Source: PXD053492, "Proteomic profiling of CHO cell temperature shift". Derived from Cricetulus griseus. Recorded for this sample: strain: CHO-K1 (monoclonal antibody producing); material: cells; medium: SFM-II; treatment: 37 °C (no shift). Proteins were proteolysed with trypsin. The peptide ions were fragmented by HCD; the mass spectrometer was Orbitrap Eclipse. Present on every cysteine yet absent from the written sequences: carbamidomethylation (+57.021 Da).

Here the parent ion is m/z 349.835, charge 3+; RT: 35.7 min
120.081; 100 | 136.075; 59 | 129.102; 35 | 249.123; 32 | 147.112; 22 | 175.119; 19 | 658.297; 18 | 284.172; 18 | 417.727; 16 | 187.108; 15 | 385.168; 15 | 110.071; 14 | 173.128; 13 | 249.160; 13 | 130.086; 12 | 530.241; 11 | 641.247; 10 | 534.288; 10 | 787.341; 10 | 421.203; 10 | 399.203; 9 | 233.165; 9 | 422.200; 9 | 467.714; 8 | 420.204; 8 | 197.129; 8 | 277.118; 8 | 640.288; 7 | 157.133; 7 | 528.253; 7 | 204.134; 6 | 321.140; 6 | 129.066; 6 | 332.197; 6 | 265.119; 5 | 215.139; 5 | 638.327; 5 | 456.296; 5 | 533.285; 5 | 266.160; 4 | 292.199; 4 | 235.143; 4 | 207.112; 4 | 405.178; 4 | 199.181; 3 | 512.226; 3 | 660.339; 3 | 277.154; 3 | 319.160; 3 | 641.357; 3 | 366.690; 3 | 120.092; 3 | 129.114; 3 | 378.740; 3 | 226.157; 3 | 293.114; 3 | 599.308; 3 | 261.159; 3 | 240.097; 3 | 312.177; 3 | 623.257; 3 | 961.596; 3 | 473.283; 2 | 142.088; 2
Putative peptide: IFEQMDHK (0.99)
PTMs: none; Elemental formula: C46H70N12O14S; Matched intensity: 53%; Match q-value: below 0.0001; Measured neutral mass: 1046.483 Da; Order not fixed by the main ion series: none
Peak annotations: {"y1 +K": 147.11, "y2 +H": 284.17, "y3 +D": 399.20, "y4 +M": 530.24, "y5 +Q": 658.30, "y6 +E": 787.34, "y7++ +F": 467.71, "b2 +IF": 261.16, "y1-H2O": 129.10, "y1-NH3": 130.09, "y2-H2O": 266.16, "y4-H2O": 512.23, "y5-H2O": 640.29, "y5-NH3++": 321.14, "y6-H2O++": 385.17, "a2": 233.17, "FE-CO internal": 249.12, "FE internal": 277.12, "FEQ internal": 405.18, "imm H": 110.07, "imm F": 120.08}